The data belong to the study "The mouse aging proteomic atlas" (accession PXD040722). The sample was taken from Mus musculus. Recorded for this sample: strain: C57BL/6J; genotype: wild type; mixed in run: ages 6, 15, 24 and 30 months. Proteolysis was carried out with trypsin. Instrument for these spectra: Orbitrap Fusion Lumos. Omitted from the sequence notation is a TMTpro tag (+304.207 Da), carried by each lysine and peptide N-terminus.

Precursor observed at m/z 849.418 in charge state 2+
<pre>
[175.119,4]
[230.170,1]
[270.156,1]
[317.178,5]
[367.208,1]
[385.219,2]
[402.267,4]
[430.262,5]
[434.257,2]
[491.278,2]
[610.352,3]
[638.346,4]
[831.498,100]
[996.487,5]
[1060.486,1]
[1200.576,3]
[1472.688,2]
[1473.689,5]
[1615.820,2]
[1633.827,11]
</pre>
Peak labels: 175.12 -> y(1), 434.26 -> b(1), 491.28 -> b(2), 610.35 -> a(3), 638.35 -> b(3), 996.49 -> y(10)-CH4SO, 1060.49 -> y(10), 1200.58 -> y(12)-CH4SO
Assignment: EGFP[Oxidation]GPP[Oxidation]GFM[Oxidation]GPR
Posterior probability: 0.15
Also possible: EGFP[Oxidation]GPP[Oxidation]GFMGP[Oxidation]R (0.10); other (0.75)
The fragments leave the site open.